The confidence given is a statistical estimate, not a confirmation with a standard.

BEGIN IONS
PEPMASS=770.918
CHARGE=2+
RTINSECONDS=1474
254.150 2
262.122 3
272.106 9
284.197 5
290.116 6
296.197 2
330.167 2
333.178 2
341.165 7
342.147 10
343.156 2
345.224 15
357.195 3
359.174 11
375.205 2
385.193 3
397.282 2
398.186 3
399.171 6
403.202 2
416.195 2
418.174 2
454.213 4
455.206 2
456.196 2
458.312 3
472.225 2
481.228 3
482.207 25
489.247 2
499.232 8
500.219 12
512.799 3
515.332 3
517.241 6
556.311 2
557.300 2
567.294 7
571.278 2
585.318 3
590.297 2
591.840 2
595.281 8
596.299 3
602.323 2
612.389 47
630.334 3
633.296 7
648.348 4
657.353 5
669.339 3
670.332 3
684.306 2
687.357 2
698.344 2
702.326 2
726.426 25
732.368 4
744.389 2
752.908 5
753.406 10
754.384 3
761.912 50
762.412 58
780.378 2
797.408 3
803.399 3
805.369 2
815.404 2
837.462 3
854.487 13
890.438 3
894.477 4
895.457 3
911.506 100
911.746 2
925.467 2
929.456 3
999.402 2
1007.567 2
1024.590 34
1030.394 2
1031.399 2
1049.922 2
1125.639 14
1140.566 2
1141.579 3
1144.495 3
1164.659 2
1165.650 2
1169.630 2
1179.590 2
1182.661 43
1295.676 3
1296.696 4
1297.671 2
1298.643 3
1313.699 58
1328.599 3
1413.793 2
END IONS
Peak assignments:
- int(MGT-H2O), 272.106
- int(GLL), 284.197
- int(MGT), 290.116
- b3-H2O, 341.165
- b3-NH3, 342.147
- y3, 345.224
- b3, 359.174
- b4-H2O, 398.186
- b4-NH3, 399.171
- int(MGTI), 403.202
- b4, 416.195
- y4, 458.312
- a5, 489.247
- b5-H2O, 499.232
- b5-NH3, 500.219
- y10^2, 512.799
- y5, 515.332
- b5, 517.241
- y12^2, 591.840
- y6, 612.389
- b6, 630.334
- y13-H2O^2, 648.348
- y13^2, 657.353
- b7-H2O, 669.339
- b7-NH3, 670.332
- b7, 687.357
- y7, 726.426
- precursor-H2O^2, 761.912
- precursor-NH3^2, 762.412
- b8-H2O, 797.408
- b8, 815.404
- y8-NH3, 837.462
- y8, 854.487
- y9-NH3, 894.477
- y9, 911.506
- b9, 929.456
- y10-NH3, 1007.567
- y10, 1024.590
- y11, 1125.639
- y12-H2O, 1164.659
- y12-NH3, 1165.650
- b12-NH3, 1179.590
- y12, 1182.661
- y13-H2O, 1295.676
- y13-NH3, 1296.696
- y13, 1313.699
Best candidate: QVMGTIGQNPGLLGR
Certainty: high, 99%
Also possible: none close
Monoisotopic mass: 1539.8191 Da; Share of listed intensity explained: 78%; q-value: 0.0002; Precursor neutral mass: 1539.821 Da

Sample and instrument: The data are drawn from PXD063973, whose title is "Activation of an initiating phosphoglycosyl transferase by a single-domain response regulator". The sample was prepared from Myxococcus xanthus DK 1622. Conditions of this sample: strain: DK1622 background; material: cells. Digest: trypsin. Data were collected with HCD fragmentation on Orbitrap Exploris 480.